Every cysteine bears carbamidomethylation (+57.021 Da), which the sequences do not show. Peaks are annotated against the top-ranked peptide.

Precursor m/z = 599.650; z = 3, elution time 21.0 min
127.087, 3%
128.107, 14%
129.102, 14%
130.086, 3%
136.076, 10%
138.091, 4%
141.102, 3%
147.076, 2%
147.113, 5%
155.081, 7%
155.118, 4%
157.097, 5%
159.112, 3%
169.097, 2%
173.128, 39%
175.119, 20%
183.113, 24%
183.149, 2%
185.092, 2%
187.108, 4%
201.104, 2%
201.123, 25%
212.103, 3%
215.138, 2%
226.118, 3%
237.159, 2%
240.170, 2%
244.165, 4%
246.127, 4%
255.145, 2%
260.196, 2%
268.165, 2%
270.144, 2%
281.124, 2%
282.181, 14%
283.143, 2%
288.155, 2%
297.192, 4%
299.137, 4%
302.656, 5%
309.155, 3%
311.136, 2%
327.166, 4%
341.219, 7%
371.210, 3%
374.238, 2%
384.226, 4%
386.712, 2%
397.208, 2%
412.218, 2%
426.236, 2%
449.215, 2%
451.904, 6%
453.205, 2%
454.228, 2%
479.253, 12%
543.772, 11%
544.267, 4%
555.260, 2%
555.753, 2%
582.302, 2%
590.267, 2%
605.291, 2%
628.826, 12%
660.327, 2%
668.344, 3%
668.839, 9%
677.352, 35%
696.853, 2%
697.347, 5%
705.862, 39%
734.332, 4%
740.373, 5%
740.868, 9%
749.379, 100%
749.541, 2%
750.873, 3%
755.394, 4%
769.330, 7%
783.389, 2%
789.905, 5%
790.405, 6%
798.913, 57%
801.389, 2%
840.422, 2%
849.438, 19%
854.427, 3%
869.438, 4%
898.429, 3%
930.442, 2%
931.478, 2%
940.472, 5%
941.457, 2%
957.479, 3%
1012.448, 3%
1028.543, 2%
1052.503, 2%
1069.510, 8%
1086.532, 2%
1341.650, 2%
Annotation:
y1: 175.12
y8^2: 386.71
y10^2: 479.25
y11: 1086.53
y11^2: 543.77
y13^2: 628.83
y14^2: 677.35
y15^2: 705.86
y16^2: 749.38
y17^2: 798.91
y18^2: 849.44
b2: 201.12
y8-17: 755.39
y9-17: 869.44
y10-17: 940.47
y11-17: 1069.51
y14-18^2: 668.34
y14-17^2: 668.84
y15-18^2: 696.85
y15-17^2: 697.35
y16-18^2: 740.37
y16-17^2: 740.87
y17-18^2: 789.91
y17-17^2: 790.41
b2-18: 183.11
b3-18: 282.18
b5-18: 426.24
a2: 173.13
internal GP-28: 127.09
internal GV-28: 129.10
internal GP: 155.08
internal GV: 157.10
internal VS-28: 159.11
internal VS-18: 169.10
internal VS: 187.11
internal GPG: 212.10
internal PGI: 268.17
internal TVS-18: 270.14
internal TVS: 288.16
internal SGPG: 299.14
internal PGIE: 397.21
Call: VTVSGPGIEANGGNGVGRR [99%]
Modified residues: none
Elemental formula: C73H125N27O26
Monoisotopic mass: 1795.9289 Da
Explained intensity: 75%
Protein's organism: Echinococcus multilocularis
Neutral mass: 1795.928 Da

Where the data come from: Material from Echinococcus multilocularis was analysed. The study characterises the proteome of in vitro grown Echinococcus multilocularis metacestodes, comparing vesicle tissue, vesicle fluid and conditioned culture medium, plus vesicle fluid from infected mice, and uses targeted proteomics to follow uptake of HA-tagged antigen B subunits. Proteins were digested with trypsin. Fragmentation = HCD.